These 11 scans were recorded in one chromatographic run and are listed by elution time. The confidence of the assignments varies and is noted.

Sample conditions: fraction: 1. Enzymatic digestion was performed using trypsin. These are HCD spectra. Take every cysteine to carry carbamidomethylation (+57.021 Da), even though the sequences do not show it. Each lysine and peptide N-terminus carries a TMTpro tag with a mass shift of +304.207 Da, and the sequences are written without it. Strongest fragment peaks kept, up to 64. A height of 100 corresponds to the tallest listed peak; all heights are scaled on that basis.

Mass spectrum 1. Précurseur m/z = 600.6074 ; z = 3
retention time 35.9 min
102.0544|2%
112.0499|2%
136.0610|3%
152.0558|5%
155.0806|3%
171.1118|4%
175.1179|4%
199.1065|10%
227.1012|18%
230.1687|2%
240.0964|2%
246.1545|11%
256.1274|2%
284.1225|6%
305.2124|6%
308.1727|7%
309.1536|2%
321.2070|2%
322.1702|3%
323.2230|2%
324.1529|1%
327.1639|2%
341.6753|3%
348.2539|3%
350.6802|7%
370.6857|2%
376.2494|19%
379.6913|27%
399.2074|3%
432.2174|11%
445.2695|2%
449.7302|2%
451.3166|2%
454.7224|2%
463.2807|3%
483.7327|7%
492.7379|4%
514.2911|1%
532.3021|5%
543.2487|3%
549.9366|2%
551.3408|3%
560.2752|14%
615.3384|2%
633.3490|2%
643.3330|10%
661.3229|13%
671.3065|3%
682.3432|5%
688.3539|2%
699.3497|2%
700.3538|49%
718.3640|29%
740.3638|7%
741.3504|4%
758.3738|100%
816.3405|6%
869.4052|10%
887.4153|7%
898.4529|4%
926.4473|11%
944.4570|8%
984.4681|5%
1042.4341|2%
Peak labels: 102.0544 Imm-E, 155.0806 GP internal, 171.1118 PT-CO internal, 175.1179 y1, 199.1065 PT internal, 227.1012 PE internal, 246.1545 y2, 284.1225 EGP internal, 305.2124 intact tag, 309.1536 PTQ-H2O internal, 324.1529 PEP internal, 327.1639 PTQ internal, 348.2539 a1, 370.6857 y7-H2O++, 376.2494 b1, 379.6913 y7++, 432.2174 y4, 445.2695 b2-H2O, 463.2807 b2, 483.7327 y9-H2O++, 492.7379 y9++, 532.3021 b3-H3PO4, 543.2487 y5-NH3, 560.2752 y5, 661.3229 y6, 718.3640 b5-H3PO4, 740.3638 y7-H2O, 741.3504 y7-NH3, 758.3738 y7, 816.3405 b5, 869.4052 y8-H2O, 887.4153 y8, 944.4570 b7-H3PO4, 984.4681 y9, 1042.4341 b7
Best candidate: ASS[Phospho]EGPEPTQGEAR
ID confidence: very high, 98%
Modified residues: phosphorylation on S3
Precursor error: -3.1 ppm
Backbone bonds with an ion: 10 of 13
Measured neutral mass: 1798.800 Da

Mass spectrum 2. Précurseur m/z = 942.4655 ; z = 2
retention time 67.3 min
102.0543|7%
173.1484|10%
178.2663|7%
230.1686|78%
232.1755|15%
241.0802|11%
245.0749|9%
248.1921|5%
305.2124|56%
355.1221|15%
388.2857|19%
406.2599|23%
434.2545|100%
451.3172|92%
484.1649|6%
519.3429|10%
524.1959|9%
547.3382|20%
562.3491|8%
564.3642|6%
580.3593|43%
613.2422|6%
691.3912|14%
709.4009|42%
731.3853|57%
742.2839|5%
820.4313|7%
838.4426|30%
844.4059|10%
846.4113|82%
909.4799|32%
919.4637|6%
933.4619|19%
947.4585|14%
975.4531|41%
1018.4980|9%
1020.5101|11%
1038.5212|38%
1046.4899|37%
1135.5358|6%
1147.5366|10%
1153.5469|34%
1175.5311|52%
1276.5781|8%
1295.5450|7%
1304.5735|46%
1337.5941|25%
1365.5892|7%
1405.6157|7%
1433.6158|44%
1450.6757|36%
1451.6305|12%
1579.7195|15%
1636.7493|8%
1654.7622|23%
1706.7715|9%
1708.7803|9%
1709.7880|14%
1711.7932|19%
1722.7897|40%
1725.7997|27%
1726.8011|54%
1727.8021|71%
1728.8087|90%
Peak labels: 102.0543 Imm-E, 245.0749 DE internal, 305.2124 intact tag, 406.2599 a1, 434.2545 b1, 451.3172 y1, 519.3429 a2, 547.3382 b2, 562.3491 y2-H2O, 580.3593 y2, 691.3912 y3-H2O, 709.4009 y3, 731.3853 b4, 820.4313 y4-H2O, 838.4426 y4, 846.4113 b5, 909.4799 y5, 933.4619 p-H2O++, 947.4585 a6, 975.4531 b6, 1018.4980 a7, 1020.5101 y6-H2O, 1038.5212 y6, 1046.4899 b7, 1135.5358 y7-H2O, 1147.5366 a8, 1153.5469 y7, 1175.5311 b8, 1276.5781 a9, 1304.5735 b9, 1337.5941 y9, 1405.6157 a10, 1433.6158 b10, 1450.6757 y10
Best candidate: EIS[Dehydrated]DDEAEEEK
ID confidence: moderate, 80%
Other candidates: EISD[Dehydrated]DEAEEEK, very low, 10%
Measured neutral mass: 1882.916 Da

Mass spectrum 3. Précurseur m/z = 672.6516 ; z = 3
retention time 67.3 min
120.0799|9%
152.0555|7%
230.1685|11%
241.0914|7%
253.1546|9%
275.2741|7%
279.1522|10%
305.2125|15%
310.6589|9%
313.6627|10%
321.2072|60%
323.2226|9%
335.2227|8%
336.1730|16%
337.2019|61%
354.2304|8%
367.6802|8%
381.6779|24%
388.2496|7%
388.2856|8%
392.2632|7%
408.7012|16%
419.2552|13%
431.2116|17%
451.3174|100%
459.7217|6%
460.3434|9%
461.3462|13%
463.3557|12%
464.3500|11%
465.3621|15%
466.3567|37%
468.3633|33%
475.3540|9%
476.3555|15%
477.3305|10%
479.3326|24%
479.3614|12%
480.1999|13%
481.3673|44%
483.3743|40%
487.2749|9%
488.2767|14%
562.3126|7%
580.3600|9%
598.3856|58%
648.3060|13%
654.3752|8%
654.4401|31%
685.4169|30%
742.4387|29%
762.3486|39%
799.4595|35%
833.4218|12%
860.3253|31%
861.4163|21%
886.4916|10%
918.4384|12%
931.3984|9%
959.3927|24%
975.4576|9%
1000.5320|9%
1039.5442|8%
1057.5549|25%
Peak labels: 120.0799 Imm-F, 305.2125 intact tag, 419.2552 b1, 451.3174 y1, 488.2767 b2-H3PO4, 598.3856 y2, 648.3060 b3-H3PO4, 685.4169 y3, 742.4387 y4, 762.3486 b4-H3PO4, 799.4595 y5, 860.3253 b4, 861.4163 b5-H3PO4, 886.4916 y6, 918.4384 b6-H3PO4, 931.3984 a5, 959.3927 b5, 975.4576 b7-H3PO4, 1000.5320 y8, 1039.5442 y9-H2O, 1057.5549 y9
Best candidate: NS[Phospho]CNVGGGSGGSFK
ID confidence: very high, 99%
Modified residues: phosphorylation on S2
Precursor error: -4.9 ppm
Backbone bonds with an ion: 10 of 13
Measured neutral mass: 2014.933 Da

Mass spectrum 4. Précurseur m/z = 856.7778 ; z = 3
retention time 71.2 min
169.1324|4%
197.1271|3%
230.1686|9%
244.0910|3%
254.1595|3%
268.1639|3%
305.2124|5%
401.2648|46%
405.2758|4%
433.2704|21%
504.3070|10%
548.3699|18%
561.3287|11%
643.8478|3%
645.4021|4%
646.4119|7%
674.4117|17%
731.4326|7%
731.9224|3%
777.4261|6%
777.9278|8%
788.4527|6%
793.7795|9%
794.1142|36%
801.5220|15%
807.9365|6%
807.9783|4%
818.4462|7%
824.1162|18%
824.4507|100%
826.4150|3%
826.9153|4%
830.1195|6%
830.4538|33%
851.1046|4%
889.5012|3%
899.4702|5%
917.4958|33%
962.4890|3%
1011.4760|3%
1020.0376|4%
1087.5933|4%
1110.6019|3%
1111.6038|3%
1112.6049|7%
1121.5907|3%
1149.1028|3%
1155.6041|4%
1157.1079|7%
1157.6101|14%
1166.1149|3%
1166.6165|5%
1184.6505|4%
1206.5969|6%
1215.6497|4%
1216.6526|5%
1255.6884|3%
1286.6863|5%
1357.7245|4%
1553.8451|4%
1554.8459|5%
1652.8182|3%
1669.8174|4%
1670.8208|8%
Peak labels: 169.1324 PV-CO internal, 197.1271 PV internal, 244.0910 GGE internal, 254.1595 PR internal, 268.1639 PVA internal, 305.2124 intact tag, 401.2648 y4++, 405.2758 a1, 433.2704 b1, 504.3070 b2, 548.3699 y2, 561.3287 b3, 643.8478 y10-H3PO4++, 674.4117 b4, 731.4326 b5, 777.4261 y13-H3PO4++, 777.9278 y13-H3PO4++ iso1, 788.4527 b6, 801.5220 y4, 824.1162 p-H3PO4+++, 826.4150 y13++, 826.9153 y13++ iso1, 851.1046 p-NH3+++, 889.5012 a7, 917.4958 b7, 1087.5933 y7-H3PO4, 1184.6505 b10, 1215.6497 y9-H3PO4, 1216.6526 y9-H3PO4 iso1, 1255.6884 b11, 1286.6863 y10-H3PO4, 1357.7245 y11-H3PO4, 1553.8451 y13-H3PO4, 1554.8459 y13-H3PO4 iso1, 1669.8174 b16-H3PO4
Best candidate: QAGIGGEPVAAGAGCS[Phospho]PRPK
ID confidence: very high, 98%
Modified residues: phosphorylation on S16
Precursor error: -2.4 ppm
Backbone bonds with an ion: 11 of 19
Measured neutral mass: 2567.312 Da

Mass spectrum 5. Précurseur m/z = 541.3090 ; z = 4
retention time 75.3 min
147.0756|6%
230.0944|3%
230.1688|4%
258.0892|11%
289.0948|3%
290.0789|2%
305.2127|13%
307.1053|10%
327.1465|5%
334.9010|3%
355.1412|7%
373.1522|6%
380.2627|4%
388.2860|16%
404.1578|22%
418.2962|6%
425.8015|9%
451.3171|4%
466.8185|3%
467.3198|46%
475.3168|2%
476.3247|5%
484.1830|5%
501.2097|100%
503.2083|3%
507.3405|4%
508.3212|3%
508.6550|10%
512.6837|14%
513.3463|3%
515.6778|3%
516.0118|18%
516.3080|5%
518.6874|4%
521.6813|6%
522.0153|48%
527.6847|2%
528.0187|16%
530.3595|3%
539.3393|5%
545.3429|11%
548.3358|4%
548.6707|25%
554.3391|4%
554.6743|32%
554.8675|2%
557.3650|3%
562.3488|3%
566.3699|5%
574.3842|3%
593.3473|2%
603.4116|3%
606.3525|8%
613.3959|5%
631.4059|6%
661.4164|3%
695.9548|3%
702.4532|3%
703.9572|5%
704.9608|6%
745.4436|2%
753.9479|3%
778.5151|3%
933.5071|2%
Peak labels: 147.0756 y1, 230.0944 PC-CO internal, 258.0892 PC internal, 289.0948 y2-H2O, 290.0789 y2-NH3, 305.2127 intact tag, 307.1053 y2, 355.1412 PPC internal, 404.1578 y3, 418.2962 b1, 425.8015 b2++, 467.3198 b3-H3PO4++, 484.1830 y4-NH3, 501.2097 y4, 516.3080 b3++, 530.3595 KP internal, 554.6743 b6+++, 566.3699 b5-H3PO4++, 606.3525 b5-H2O++, 613.3959 PTK-H2O internal, 631.4059 PTK internal, 933.5071 y5
Best candidate: LKT[Phospho]PTKPPCQ
ID confidence: high, 95%
Modified residues: phosphorylation on T3
Precursor error: -3.8 ppm
Backbone bonds with an ion: 8 of 9
Measured neutral mass: 2161.207 Da

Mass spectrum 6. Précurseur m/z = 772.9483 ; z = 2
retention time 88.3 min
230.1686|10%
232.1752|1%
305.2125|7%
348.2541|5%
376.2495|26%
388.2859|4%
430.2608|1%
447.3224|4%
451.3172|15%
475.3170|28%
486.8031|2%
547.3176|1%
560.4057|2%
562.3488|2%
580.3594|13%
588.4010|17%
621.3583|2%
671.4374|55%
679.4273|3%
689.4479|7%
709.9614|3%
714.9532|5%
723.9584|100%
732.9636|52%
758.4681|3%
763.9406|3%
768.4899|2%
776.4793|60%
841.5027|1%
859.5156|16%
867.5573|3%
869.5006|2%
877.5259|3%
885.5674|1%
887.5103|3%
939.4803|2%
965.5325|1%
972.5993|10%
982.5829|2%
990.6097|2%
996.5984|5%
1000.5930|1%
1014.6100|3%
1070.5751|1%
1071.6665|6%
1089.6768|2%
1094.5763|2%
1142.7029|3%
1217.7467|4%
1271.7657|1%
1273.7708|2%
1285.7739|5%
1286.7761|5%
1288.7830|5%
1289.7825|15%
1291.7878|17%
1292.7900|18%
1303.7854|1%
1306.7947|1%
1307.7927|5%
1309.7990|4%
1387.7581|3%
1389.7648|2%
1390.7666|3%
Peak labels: 305.2125 intact tag, 348.2541 a1, 376.2495 b1, 430.2608 y5-H3PO4++, 447.3224 a2, 451.3172 y1, 475.3170 b2, 486.8031 y6-H3PO4++, 560.4057 a3, 562.3488 y2-H2O, 580.3594 y2, 588.4010 b3, 671.4374 b4-H3PO4, 679.4273 y3, 723.9584 p-H3PO4++, 758.4681 y4-H2O, 763.9406 p-H2O++, 768.4899 b5-H3PO4, 776.4793 y4, 859.5156 y5-H3PO4, 867.5573 b6-H3PO4, 939.4803 y5-H2O, 965.5325 b6, 972.5993 y6-H3PO4, 996.5984 b7-H3PO4, 1070.5751 y6, 1071.6665 y7-H3PO4, 1094.5763 b7
Best candidate: AVIT[Phospho]PVEK
ID confidence: very high, 99%
Modified residues: phosphorylation on T4
Precursor error: -3.3 ppm
Backbone bonds with an ion: 7 of 7
Measured neutral mass: 1543.882 Da

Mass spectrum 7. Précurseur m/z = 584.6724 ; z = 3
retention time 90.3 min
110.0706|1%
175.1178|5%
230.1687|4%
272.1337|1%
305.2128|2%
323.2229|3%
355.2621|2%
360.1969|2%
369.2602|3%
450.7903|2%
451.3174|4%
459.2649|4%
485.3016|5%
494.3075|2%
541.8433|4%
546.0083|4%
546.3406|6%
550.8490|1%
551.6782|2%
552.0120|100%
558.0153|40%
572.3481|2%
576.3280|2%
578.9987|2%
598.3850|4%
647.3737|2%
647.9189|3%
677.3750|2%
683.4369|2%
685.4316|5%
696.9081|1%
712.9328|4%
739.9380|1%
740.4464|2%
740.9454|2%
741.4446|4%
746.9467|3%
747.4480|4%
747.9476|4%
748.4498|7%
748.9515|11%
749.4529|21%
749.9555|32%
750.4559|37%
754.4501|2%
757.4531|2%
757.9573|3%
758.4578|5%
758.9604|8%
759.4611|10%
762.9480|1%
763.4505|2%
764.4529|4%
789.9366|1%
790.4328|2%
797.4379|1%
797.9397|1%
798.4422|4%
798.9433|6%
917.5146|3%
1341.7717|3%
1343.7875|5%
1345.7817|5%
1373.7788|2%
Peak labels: 175.1178 y1, 272.1337 y2-NH3, 305.2128 intact tag, 360.1969 y3, 369.2602 b1++, 450.7903 b2++, 459.2649 y4, 485.3016 b3-H3PO4++, 541.8433 b4-H3PO4++, 552.0120 p-H3PO4+++, 572.3481 y5, 578.9987 p-NH3+++, 598.3850 b5-H3PO4++, 647.3737 b5++, 647.9189 b6-H3PO4++, 683.4369 b7-H3PO4++, 685.4316 y6, 696.9081 b6++, 754.4501 y7-H3PO4, 917.5146 y8-H3PO4
Best candidate: KYS[Phospho]LIVANR
ID confidence: very high, 99%
Modified residues: phosphorylation on S3
Precursor error: -2.2 ppm
Backbone bonds with an ion: 7 of 8
Measured neutral mass: 1750.995 Da

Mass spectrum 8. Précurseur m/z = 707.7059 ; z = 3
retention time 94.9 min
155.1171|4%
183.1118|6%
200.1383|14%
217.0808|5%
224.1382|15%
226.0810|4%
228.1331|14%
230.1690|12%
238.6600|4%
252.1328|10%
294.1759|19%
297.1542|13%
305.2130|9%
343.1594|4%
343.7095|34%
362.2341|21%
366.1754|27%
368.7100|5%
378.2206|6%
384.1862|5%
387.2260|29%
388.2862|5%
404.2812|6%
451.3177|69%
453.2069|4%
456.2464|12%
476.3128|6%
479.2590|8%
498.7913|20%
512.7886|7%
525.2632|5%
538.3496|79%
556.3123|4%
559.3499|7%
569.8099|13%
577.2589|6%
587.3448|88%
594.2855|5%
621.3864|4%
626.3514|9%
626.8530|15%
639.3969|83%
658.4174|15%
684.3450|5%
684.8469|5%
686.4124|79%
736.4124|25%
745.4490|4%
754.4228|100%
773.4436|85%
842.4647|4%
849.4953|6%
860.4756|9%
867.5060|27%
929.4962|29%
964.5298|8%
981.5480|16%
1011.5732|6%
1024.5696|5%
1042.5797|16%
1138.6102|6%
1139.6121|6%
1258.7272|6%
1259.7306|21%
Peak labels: 200.1383 QV-CO internal, 217.0808 DT internal, 228.1331 QV internal, 305.2130 intact tag, 343.1594 NLD internal, 362.2341 b1, 368.7100 y4-H2O++, 451.3177 y1, 456.2464 LNLD internal, 538.3496 y2, 559.3499 a3, 587.3448 b3, 621.3864 y3-H2O, 639.3969 y3, 658.4174 a4, 686.4124 b4, 736.4124 y4-H2O, 745.4490 a5, 754.4228 y4, 773.4436 b5, 842.4647 b6-H2O, 849.4953 y5-H2O, 860.4756 b6, 867.5060 y5, 929.4962 b7-H3PO4, 964.5298 y6-NH3, 981.5480 y6, 1042.5797 b8-H3PO4
Best candidate: GPQVSSS[Phospho]LNLDTSK
ID confidence: high, 95%
Modified residues: phosphorylation on S7
Precursor error: -2.5 ppm
Backbone bonds with an ion: 11 of 13
Measured neutral mass: 2120.096 Da

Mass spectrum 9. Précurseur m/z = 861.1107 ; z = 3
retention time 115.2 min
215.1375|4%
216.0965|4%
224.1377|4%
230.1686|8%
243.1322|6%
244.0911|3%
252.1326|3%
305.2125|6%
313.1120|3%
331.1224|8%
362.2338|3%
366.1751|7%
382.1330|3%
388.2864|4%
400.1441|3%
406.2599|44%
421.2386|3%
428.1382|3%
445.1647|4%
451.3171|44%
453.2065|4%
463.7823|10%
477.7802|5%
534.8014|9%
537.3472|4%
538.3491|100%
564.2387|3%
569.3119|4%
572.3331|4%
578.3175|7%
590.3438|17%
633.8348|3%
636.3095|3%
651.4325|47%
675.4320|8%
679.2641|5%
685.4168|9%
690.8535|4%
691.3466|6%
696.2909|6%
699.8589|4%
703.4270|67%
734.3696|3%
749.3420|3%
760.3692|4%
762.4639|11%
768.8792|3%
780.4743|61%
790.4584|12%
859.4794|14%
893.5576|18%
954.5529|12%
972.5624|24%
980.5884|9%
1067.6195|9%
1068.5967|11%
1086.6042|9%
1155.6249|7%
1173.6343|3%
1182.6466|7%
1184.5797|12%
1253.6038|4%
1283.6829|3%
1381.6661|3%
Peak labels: 215.1375 IE-CO internal, 216.0965 SQ internal, 243.1322 IE internal, 244.0911 QD internal, 305.2125 intact tag, 313.1120 SQD-H2O internal, 331.1224 SQD internal, 406.2599 b1, 445.1647 NSQD internal, 451.3171 y1, 538.3491 y2, 572.3331 b3-H2O, 590.3438 b3, 651.4325 y3, 675.4320 a4, 685.4168 b4-H2O, 690.8535 y10-NH3++, 703.4270 b4, 762.4639 y4-H2O, 780.4743 y4, 790.4584 b5, 859.4794 b6-H3PO4, 893.5576 y5, 972.5624 b7-H3PO4, 980.5884 y6, 1067.6195 y7, 1086.6042 b8-H3PO4, 1173.6343 b9-H3PO4, 1182.6466 y8, 1184.5797 b8, 1253.6038 b9-H2O, 1381.6661 b10-H2O
Best candidate: TPSLSS[Phospho]LNSQDSSIEISK
ID confidence: very high, 98%
Modified residues: phosphorylation on S6
Precursor error: -3.0 ppm
Backbone bonds with an ion: 13 of 17
Measured neutral mass: 2580.310 Da

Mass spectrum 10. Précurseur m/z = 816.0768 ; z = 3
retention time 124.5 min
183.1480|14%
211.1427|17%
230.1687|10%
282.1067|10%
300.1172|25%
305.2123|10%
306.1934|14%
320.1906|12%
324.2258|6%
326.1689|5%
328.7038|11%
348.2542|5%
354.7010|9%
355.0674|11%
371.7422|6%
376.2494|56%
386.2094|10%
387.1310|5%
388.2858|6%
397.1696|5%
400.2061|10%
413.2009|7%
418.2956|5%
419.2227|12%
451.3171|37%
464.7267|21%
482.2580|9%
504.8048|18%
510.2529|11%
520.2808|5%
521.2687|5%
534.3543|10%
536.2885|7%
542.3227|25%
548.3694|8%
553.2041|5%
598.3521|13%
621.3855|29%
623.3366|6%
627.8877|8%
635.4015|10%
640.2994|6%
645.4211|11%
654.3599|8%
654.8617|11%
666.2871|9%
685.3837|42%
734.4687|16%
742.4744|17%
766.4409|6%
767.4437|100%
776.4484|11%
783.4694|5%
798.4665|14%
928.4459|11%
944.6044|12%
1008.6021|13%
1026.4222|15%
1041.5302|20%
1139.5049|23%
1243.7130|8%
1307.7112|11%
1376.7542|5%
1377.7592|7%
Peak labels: 282.1067 PSD-H2O internal, 300.1172 PSD internal, 305.2123 intact tag, 324.2258 PLL internal, 326.1689 DPL internal, 348.2542 a1, 376.2494 b1, 387.1310 PCE internal, 397.1696 PSDP internal, 413.2009 LPSD internal, 451.3171 y1, 504.8048 y6++, 510.2529 PSDPL internal, 534.3543 y2-CH4SO, 542.3227 b3-H3PO4, 598.3521 y2, 621.3855 y3-CH4SO, 623.3366 PSDPLL internal, 640.2994 b3, 654.3599 y9++, 654.8617 y9++ iso1, 685.3837 y3, 734.4687 y4-CH4SO, 798.4665 y4, 928.4459 b6-H3PO4, 944.6044 y6-CH4SO, 1008.6021 y6, 1026.4222 b6, 1041.5302 b7-H3PO4, 1139.5049 b7, 1243.7130 y9-CH4SO, 1307.7112 y9
Best candidate: APS[Phospho]PCELPSDPLLSM[Oxidation]K
ID confidence: very high, 99%
Modified residues: phosphorylation on S3 and oxidation on M15
Precursor error: -3.9 ppm
Backbone bonds with an ion: 9 of 15
Measured neutral mass: 2445.209 Da

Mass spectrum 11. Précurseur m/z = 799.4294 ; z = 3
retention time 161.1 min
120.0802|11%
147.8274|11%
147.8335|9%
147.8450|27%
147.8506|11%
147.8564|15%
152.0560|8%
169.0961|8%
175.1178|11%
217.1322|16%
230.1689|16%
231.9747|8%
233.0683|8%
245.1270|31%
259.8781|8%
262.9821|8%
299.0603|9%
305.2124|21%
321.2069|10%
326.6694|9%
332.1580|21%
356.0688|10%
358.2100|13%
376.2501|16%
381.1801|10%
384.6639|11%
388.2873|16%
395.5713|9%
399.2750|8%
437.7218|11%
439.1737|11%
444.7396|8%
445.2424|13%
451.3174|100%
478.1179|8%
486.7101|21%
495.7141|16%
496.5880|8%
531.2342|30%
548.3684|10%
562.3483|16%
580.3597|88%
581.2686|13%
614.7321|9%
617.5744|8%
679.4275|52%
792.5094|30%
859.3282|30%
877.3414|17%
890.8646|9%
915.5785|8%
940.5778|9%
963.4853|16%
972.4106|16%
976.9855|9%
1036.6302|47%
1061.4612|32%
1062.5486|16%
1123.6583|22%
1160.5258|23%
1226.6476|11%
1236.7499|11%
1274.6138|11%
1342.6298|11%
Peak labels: 120.0802 Imm-F, 217.1322 PF-CO internal, 245.1270 PF internal, 305.2124 intact tag, 332.1580 SPF internal, 358.2100 PFL internal, 376.2501 b1, 445.2424 ISPF internal, 451.3174 y1, 562.3483 y2-H2O, 580.3597 y2, 679.4275 y3, 792.5094 y4, 859.3282 b5-H2O, 877.3414 b5, 963.4853 b7-H3PO4, 972.4106 b6-H2O, 1036.6302 y6, 1061.4612 b7, 1062.5486 b8-H3PO4, 1123.6583 y7, 1160.5258 b8, 1236.7499 y8, 1342.6298 b10-H2O
Best candidate: ASS[Phospho]CSLAVISPFLVEK
ID confidence: moderate, 65%
Other candidates: AS[Phospho]SCSLAVISPFLVEK, very low, 35%
Measured neutral mass: 2395.266 Da